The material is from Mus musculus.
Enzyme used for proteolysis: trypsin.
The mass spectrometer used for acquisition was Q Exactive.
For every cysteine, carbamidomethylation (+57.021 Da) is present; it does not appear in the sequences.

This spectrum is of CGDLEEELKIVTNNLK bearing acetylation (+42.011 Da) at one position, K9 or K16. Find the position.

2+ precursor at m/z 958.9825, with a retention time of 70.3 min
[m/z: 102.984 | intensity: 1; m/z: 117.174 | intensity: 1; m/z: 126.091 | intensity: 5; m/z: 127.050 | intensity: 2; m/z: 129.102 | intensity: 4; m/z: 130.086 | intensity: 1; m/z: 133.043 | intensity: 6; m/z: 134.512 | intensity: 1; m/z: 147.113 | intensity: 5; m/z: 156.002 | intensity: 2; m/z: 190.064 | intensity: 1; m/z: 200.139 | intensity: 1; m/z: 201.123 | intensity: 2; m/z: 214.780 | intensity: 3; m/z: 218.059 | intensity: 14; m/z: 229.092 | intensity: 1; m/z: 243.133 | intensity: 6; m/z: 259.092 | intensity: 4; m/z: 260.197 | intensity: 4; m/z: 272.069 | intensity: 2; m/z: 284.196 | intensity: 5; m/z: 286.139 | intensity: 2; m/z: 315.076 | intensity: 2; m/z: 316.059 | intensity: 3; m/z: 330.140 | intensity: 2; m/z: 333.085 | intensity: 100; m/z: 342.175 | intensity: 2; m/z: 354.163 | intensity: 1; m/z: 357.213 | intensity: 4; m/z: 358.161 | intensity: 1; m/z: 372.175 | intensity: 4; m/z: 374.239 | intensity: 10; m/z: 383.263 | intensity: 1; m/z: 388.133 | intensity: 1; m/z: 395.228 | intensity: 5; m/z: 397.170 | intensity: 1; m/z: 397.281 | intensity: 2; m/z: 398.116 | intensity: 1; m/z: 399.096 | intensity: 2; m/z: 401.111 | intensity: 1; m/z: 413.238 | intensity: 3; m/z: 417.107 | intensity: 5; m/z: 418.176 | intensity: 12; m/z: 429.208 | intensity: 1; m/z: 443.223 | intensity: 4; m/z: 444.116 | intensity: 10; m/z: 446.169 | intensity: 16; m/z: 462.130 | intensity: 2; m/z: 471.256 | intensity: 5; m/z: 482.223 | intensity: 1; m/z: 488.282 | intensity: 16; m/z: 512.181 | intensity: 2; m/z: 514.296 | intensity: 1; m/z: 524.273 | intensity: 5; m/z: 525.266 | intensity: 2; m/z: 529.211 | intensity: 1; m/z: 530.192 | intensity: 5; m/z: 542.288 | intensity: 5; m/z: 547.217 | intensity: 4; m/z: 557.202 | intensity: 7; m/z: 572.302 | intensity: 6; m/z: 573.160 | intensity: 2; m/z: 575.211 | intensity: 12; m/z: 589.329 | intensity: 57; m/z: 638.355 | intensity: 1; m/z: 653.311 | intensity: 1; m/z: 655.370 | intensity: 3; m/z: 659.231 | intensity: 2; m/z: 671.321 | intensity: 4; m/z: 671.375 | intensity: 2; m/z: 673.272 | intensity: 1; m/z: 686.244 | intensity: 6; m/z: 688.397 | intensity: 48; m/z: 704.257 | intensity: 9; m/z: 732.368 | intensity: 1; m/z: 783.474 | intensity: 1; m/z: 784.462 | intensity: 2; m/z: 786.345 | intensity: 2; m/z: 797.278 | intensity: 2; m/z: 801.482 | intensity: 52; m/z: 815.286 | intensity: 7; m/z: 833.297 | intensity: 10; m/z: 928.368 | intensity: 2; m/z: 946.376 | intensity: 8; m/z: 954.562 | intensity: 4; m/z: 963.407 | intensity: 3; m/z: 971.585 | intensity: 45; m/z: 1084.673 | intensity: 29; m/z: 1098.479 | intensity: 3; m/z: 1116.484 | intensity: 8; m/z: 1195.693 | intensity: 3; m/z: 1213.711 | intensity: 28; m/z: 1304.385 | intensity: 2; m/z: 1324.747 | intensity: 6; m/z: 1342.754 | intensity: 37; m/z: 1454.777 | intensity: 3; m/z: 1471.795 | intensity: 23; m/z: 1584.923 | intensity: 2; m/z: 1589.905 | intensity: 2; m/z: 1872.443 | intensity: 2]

The evidence from y5+ at 589.329, y6+ at 688.397 and y7+ at 801.482 fits K9 and not K16. site: K9 | peptide: CGDLEEELK[Acetyl]IVTNNLK.

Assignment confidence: 0.99
Annotated peaks: 126.091: imm(K(ac)-NH3); 129.102: y1-H2O+; 130.086: y1-NH3+; 133.043: a1+; 147.113: y1+; 190.064: a2+; 201.123: VT internal; 218.059: b2+; 229.092: NN internal; 243.133: LE internal; 259.092: EE internal; 260.197: y2+; 284.196: LK[Acetyl] internal; 286.139: GDL internal; 315.076: b3-H2O+; 330.140: TNN internal; 333.085: b3+; 342.175: NNL internal; 354.163: LEE-H2O internal; 357.213: y3-NH3+; 358.161: DLE internal; 372.175: LEE internal; 374.239: y3+; 383.263: K[Acetyl]IV internal; 388.133: EEE internal; 395.228: ELK[Acetyl]-H2O internal; 397.281: LK[Acetyl]I internal; 413.238: ELK[Acetyl] internal; 418.176: a4+; 429.208: VTNN internal; 443.223: TNNL internal; 446.169: b4+; 471.256: y4-NH3+; 488.282: y4+; 547.217: a5+; 557.202: b5-H2O+; 572.302: y5-NH3+; 575.211: b5+; 589.329: y5+; 671.375: y6-NH3+; 686.244: b6-H2O+; 688.397: y6+; 704.257: b6+; 783.474: y7-H2O+; 784.462: y7-NH3+; 801.482: y7+; 815.286: b7-H2O+; 833.297: b7+; 928.368: b8-H2O+; 946.376: b8+; 954.562: y8-NH3+; 971.585: y8+; 1084.673: y9+; 1098.479: b9-H2O+; 1116.484: b9+; 1195.693: y10-H2O+; 1213.711: y10+; 1324.747: y11-H2O+; 1342.754: y11+; 1454.777: y12-NH3+; 1471.795: y12+